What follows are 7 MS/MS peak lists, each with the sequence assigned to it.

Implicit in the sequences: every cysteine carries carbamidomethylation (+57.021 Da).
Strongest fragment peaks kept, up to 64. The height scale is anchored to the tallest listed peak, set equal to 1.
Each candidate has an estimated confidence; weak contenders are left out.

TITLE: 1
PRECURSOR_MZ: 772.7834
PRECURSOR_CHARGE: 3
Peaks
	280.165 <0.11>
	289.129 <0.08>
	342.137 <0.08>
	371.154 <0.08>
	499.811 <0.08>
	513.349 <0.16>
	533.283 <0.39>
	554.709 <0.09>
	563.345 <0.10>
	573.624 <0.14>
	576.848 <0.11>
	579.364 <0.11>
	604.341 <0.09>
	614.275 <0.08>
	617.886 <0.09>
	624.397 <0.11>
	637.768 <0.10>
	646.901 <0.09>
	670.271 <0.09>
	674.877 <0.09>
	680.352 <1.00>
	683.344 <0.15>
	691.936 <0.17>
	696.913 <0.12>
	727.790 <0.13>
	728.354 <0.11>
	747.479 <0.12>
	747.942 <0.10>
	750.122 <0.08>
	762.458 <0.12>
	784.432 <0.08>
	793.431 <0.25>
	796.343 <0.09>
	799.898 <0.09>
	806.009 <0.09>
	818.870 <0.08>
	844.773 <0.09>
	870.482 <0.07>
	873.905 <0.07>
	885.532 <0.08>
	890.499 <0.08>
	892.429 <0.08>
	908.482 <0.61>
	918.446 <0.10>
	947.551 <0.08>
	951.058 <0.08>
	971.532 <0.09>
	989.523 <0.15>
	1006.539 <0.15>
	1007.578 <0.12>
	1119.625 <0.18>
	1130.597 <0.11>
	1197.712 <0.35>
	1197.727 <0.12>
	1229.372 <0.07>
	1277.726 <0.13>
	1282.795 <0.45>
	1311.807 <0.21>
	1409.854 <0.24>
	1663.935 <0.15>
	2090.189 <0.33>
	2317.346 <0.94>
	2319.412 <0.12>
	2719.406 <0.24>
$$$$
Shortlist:
1. LITSDKKVQAILVNIFGGIMR	0.90
Modified residues: none
Formula: C105H182N28O28S
Monoisotopic mass: 2315.3399 Da
Precursor mass error: -5.0 ppm
Fragment ions:
mz,ion
533.283,y5
680.352,y6 +F
793.431,y7 +I
1006.539,y9 +VN
1119.625,y10 +L
2090.189,y19
885.532,b8
1197.727,b11 +QAI
1409.854,b13 +LV
762.458,b14(2+) +N
289.129,y2-NH3
989.523,y9-NH3
646.901,b12-H2O(2+)
696.913,b13-NH3(2+)

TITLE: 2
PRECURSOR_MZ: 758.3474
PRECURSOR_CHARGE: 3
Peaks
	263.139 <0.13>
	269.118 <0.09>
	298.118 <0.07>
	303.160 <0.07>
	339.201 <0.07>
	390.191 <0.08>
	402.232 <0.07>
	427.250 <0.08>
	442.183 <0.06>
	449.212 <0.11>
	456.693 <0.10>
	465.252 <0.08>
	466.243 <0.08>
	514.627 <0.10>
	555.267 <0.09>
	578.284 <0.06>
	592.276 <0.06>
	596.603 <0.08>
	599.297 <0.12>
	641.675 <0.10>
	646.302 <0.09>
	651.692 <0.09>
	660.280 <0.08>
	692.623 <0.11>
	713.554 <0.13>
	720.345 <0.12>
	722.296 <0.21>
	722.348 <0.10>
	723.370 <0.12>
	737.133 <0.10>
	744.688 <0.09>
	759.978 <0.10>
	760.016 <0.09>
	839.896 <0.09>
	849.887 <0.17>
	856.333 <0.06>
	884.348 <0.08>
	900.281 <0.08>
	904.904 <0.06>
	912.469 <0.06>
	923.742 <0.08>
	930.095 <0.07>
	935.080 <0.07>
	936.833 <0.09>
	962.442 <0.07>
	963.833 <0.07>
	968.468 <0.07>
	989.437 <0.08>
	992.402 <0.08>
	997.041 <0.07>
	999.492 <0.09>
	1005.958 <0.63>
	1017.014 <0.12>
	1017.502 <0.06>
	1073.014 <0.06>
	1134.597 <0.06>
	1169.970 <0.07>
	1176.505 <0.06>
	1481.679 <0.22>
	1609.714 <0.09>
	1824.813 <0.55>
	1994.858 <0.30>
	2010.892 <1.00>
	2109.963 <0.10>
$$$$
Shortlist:
1. YVWQSEPFRDEPWYNEK	0.90
Modified residues: none
Formula: C107H141N25O31
Monoisotopic mass: 2272.0225 Da
Precursor mass error: -1.0 ppm
Fragment ions:
mz,ion
390.191,y3 +NEK
1609.714,y12
1824.813,y14 +QS
2010.892,y15 +W
1005.958,y15(2+)
2109.963,y16 +V
263.139,b2 +YV
449.212,b3 +W
646.302,b5-H2O

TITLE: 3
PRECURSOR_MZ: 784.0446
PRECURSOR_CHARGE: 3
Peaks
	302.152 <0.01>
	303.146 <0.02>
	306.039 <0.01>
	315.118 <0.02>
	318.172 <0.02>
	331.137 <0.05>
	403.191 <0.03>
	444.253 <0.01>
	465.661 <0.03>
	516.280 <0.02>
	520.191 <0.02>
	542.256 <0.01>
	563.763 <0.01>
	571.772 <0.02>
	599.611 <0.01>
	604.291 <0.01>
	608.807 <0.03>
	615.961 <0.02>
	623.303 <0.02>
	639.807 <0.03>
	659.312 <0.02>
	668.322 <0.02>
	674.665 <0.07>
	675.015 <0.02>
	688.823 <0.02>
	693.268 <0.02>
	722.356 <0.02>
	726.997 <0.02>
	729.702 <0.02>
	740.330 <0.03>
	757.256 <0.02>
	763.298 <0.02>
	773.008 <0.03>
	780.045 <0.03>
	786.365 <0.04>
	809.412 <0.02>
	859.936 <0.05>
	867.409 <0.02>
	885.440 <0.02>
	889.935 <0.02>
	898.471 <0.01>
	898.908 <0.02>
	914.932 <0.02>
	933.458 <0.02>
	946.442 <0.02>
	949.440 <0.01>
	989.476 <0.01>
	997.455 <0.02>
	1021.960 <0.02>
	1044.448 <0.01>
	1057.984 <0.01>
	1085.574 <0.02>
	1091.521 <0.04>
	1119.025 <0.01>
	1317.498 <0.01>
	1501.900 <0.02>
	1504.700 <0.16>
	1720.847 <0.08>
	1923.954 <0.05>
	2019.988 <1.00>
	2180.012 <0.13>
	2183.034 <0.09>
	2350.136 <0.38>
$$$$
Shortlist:
1. LGCPGFTLPEHRPNPEEGGASK	0.90
Modified residues: only the fixed ones
Formula: C101H156N30O33S
Monoisotopic mass: 2349.1172 Da
Precursor mass error: -2.2 ppm
Fragment ions:
mz,ion
639.807,y12(2+)
1504.700,y14 +PE
809.412,y15(2+) +L
859.936,y16(2+) +T
933.458,y17(2+) +F
2019.988,y19 +PG
2180.012,y20 +C
1119.025,y21(2+) +G
659.312,y7-H2O
303.146,a3
302.152,internal PGF
516.280,internal PGFTL

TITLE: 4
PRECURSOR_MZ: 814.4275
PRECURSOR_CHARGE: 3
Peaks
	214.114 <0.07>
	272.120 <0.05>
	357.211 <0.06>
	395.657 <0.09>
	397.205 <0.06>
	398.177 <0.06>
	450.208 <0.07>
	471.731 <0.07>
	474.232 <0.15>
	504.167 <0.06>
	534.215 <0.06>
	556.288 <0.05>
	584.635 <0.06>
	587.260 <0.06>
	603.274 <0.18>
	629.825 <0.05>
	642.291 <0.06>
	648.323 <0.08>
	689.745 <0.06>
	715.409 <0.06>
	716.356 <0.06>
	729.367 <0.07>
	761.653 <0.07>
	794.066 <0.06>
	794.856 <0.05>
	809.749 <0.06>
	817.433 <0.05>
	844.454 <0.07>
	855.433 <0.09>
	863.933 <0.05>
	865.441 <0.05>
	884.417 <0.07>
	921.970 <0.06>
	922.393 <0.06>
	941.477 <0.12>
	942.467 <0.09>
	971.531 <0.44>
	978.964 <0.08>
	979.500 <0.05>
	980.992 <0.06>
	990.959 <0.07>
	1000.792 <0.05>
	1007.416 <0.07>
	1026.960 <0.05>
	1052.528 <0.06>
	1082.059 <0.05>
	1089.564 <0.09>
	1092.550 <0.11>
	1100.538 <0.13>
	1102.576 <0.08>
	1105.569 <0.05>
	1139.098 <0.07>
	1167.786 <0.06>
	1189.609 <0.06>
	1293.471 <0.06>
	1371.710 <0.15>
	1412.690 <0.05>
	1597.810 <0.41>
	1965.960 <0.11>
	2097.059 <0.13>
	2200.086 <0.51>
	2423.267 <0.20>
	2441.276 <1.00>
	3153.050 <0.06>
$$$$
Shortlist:
1. KLPFTQEPEIFGLHENVDISK	0.90
Modified residues: none
Formula: C112H173N27O34
Monoisotopic mass: 2440.2638 Da
Precursor mass error: -1.3 ppm
Fragment ions:
mz,ion
941.477,y8
556.288,y10(2+) +GL
629.825,y11(2+) +F
1371.710,y12 +I
1597.810,y14 +PE
863.933,y15(2+) +E
2200.086,y19
1100.538,y19(2+)
715.409,b6
844.454,b7 +E
1052.528,b9-H2O
2441.276,precursor
474.232,internal PFTQ
603.274,internal PFTQE

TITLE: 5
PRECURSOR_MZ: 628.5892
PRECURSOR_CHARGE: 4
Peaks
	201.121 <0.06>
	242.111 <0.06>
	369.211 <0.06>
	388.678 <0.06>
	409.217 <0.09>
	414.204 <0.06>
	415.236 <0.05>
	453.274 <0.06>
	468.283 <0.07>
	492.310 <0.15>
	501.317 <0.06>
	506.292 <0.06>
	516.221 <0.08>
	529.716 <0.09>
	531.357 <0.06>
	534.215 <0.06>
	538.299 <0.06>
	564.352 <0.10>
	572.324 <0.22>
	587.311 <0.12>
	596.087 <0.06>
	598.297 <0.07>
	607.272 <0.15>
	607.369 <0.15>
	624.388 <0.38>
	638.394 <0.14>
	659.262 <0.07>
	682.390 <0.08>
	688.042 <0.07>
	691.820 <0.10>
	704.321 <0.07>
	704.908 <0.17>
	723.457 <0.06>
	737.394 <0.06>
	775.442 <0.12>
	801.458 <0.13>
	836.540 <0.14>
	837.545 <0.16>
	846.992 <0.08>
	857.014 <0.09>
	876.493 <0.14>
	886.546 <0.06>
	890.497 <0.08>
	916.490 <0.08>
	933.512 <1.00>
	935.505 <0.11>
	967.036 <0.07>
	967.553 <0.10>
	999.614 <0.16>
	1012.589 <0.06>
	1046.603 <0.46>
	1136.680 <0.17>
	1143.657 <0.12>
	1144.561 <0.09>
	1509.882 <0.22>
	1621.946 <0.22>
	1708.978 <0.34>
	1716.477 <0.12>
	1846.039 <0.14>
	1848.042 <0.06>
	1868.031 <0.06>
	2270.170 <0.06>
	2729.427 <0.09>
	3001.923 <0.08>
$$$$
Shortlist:
1. LQSSYSHSLTSALHYLVPVRPR	0.90
Modified residues: none
Formula: C113H179N33O32
Monoisotopic mass: 2510.3394 Da
Precursor mass error: -4.7 ppm
Fragment ions:
mz,ion
624.388,y5
723.457,y6 +V
836.540,y7 +L
999.614,y8 +Y
1621.946,y14
1708.978,y15 +S
1846.039,y16 +H
967.036,y17(2+) +S
2270.170,y20 +SSY
607.369,y5-NH3
409.217,internal SALH

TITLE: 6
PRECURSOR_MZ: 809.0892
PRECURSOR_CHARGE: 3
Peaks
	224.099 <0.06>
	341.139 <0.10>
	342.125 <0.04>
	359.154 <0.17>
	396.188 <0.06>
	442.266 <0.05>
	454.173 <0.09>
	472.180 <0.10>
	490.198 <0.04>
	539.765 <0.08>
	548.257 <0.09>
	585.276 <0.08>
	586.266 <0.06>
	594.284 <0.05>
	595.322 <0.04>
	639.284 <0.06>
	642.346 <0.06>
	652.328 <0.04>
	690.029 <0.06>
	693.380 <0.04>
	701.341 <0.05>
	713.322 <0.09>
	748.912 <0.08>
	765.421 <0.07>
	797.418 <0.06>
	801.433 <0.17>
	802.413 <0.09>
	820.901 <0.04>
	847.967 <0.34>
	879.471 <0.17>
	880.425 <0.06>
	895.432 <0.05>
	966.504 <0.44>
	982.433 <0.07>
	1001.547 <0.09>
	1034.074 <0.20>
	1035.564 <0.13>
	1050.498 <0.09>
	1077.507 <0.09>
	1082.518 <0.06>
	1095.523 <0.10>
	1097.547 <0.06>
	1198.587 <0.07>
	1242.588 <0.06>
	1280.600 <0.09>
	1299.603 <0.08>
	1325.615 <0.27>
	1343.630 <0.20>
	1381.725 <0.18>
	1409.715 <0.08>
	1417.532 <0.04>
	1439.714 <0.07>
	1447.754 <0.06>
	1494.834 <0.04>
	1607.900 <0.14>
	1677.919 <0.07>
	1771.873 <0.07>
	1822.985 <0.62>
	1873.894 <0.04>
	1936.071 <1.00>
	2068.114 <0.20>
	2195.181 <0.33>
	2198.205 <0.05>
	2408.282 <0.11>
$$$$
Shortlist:
1. ETGAMLQSLLVSGHSIPDELVTK	0.90
Modified residues: none
Formula: C105H177N27O36S
Monoisotopic mass: 2424.2570 Da
Precursor mass error: -4.6 ppm
Fragment ions:
mz,ion
801.433,y7
1001.547,y9 +SI
1381.725,y13
1607.900,y15 +LL
847.967,y16(2+) +S
1822.985,y17 +Q
1936.071,y18 +L
2195.181,y21 +GAM
359.154,b4
490.198,b5 +M
1677.919,y16-NH3
472.180,b5-H2O
585.276,b6-H2O
713.322,b7-H2O
442.266,internal LQSL

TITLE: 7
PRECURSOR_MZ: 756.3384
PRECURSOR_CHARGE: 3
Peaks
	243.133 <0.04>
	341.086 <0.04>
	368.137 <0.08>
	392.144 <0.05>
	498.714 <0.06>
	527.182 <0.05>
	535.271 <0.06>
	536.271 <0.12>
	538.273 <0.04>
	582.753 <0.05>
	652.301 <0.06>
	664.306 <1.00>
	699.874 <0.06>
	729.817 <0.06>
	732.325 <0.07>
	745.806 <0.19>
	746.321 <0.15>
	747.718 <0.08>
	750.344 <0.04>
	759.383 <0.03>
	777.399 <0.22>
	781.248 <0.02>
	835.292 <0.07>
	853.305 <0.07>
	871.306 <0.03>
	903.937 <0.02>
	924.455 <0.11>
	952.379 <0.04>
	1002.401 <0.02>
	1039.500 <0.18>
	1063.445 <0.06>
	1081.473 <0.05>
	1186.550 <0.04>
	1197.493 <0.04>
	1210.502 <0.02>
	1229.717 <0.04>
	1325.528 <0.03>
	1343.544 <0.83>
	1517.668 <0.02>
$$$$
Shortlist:
1. ESEDGHESPLFDFIESCLR	0.90
Modified residues: only the fixed ones
Formula: C97H143N25O36S
Monoisotopic mass: 2265.9848 Da
Precursor mass error: +3.8 ppm
Fragment ions:
mz,ion
535.271,y4
664.306,y5 +E
777.399,y6 +I
924.455,y7 +F
1039.500,y8 +D
1186.550,y9 +F
903.937,y15(2+)
871.306,b8
1343.544,b12
745.806,b13(2+) +F
759.383,y6-H2O
853.305,b8-H2O
1063.445,b10-H2O
1210.502,b11-H2O
1325.528,b12-H2O
750.344,precursor-H2O(3+)
243.133,internal IE

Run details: Species: Mus musculus. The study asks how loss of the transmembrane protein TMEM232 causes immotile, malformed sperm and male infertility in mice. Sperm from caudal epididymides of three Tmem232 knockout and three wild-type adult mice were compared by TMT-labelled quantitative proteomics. Digestion protease: trypsin. Data were collected on timsTOF Pro. The software merged each recognised isotope cluster into one peak at charge 1.